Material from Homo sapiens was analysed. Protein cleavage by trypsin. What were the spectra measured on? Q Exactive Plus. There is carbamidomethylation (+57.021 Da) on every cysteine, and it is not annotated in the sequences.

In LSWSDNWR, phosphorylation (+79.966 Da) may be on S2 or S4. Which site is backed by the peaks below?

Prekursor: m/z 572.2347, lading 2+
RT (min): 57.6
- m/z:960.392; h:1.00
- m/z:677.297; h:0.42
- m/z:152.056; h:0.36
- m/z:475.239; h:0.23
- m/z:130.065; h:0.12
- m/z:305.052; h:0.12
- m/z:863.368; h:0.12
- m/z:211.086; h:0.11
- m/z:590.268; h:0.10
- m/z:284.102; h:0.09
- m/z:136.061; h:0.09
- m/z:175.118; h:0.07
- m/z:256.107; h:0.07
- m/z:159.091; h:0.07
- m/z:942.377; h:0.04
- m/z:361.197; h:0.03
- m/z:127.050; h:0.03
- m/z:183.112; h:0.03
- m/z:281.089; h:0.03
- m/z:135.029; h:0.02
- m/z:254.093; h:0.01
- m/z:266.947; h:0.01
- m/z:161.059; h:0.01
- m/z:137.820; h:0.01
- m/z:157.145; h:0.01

When tested against b2 at 281.089 and y5 at 677.297, the placement at S2 holds and the placement at S4 does not. The modified residue is S2: LS(ph)WSDNWR.

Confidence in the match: almost certain, 99%
Assignments:
* 159.091 = Imm-W
* 175.118 = y1
* 183.112 = b2-H3PO4
* 281.089 = b2
* 361.197 = y2
* 475.239 = y3
* 590.268 = y4
* 677.297 = y5